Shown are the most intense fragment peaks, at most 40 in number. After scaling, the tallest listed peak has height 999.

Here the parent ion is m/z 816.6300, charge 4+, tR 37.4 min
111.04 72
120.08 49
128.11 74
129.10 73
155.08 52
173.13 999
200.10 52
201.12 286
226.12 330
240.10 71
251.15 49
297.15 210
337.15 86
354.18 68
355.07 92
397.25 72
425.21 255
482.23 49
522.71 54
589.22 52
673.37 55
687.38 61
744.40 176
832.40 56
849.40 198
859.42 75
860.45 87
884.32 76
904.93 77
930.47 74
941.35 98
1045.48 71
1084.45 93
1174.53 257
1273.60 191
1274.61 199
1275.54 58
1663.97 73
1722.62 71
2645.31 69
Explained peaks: y(3) = 397.25, y(5) = 673.37, y(6) = 744.40, y(7) = 859.42, y(8) = 930.47, y(9) = 1045.48, y(10) = 1174.53, y(11) = 1273.60, y(11)+++ = 425.21, y(15)++ = 849.40, b(2) = 201.12, b(10) = 1084.45, y(1)-H2O = 129.10, y(16)-NH3++ = 904.93, a(2) = 173.13, int GP = 155.08, int AQ = 200.10, int QP = 226.12, int HI = 251.15, int PAQ = 297.15, int QQP = 354.18, int QQPQ = 482.23, imm. F = 120.08, y(11) M+1 = 1274.61
Assignment: TVDTDSHAEQGPAQQPQAQVEDADAFEHIK isolated at M+1 [0.90]
Elemental formula: C137H208N40O53
Calculated monoisotopic mass: 3261.4810 Da
Bond coverage: 11 of 29
Protein match: Midasin (MDN1, Q9NU22)
Location: 5123-5152

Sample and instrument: Derived from Homo sapiens. Protease for the digest: trypsin. Fragmentation was carried out by HCD.